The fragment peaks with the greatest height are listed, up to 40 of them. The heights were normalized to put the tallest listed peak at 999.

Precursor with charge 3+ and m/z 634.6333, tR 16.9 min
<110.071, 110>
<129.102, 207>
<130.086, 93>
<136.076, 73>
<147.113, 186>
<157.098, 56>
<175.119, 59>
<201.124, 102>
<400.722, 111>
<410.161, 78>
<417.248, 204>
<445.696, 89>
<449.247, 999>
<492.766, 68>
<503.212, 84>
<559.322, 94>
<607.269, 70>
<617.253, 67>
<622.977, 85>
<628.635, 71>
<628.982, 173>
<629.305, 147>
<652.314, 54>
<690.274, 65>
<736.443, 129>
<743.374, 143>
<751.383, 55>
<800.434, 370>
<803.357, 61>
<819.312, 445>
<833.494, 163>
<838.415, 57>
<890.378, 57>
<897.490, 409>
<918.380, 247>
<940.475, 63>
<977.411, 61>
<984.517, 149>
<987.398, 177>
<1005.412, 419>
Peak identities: 147.113 y1 +K; 800.434 y7; 400.722 y7++; 897.490 y8 +P; 449.247 y8++; 984.517 y9 +S; 492.766 y9++; 690.274 b6; 819.312 b7 +E; 410.161 b7++; 918.380 b8 +V; 1005.412 b9 +S; 503.212 b9++; 129.102 y1-H2O; 130.086 y1-NH3; 833.494 y8-CH4SO; 417.248 y8-CH4SO++; 987.398 b9-H2O; 977.411 a9; 628.635 precursor-H2O+++; 652.314 PPM[+15.9949]NPV internal
Candidates, best first:
#1 SDSRDEEVSPPM[+15.9949]NPVVK (90%)
Modified residues: oxidation on M12
Molecular formula: C78H128N22O31S
Theoretical neutral mass: 1900.8837 Da
Precursor mass error: -2.9 ppm

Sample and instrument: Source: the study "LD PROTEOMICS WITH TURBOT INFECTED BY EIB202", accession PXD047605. Sample origin: Scophthalmus maximus. Recorded for this sample: material: liver lipid droplets; time: 48 hours post-injection; treatment: PBS injection (control). Proteins were cut into peptides with trypsin. Setup: Q Exactive HF, HCD.